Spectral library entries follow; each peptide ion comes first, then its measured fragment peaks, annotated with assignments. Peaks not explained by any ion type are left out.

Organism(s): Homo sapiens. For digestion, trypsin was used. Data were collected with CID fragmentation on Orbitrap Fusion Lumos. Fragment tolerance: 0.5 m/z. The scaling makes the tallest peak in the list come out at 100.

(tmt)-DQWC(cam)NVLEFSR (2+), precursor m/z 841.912
345.26 54 b1
392.25 9 y3-NH3
409.28 38 y3
473.32 38 b2
538.30 17 y4
631.38 19 a3
651.42 27 y5
659.41 32 b3
750.45 15 y6
791.55 11 a4
819.40 36 b4
833.26 57 prec-H2O^2
864.53 24 y7
933.50 57 b5
1004.55 15 a6
1024.55 40 y8
1032.58 80 b6
1145.65 57 b7
1210.61 54 y9
1274.65 100 b8
1320.63 12 y10-H2O
1321.63 24 y10-NH3
1338.72 86 y10
1339.62 10 y10 iso1
1421.74 22 b9
1508.77 23 b10
Conf.: 0.99

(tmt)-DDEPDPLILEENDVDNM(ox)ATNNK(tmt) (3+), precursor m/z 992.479
376.32 20 y1
490.40 23 y2
562.97 18 b8^2
589.41 14 b3
604.37 24 y3
705.56 30 y4
776.49 35 y5
777.48 16 y5 iso1
801.38 30 b5
863.35 21 b13^2
923.61 11 y6
926.80 15 y14^2
1011.61 32 b7
1012.56 11 b7 iso1
1037.59 19 y7
1038.61 11 y7 iso1
1100.94 97 b17^2
1124.66 100 b8
1125.63 69 b8 iso1
1135.66 16 y8-NH3
1152.69 32 y8
1153.60 24 y8 iso1
1237.72 52 b9
1238.75 38 b9 iso1
1366.73 24 y10 or b10
1495.82 16 b11
Conf.: 0.99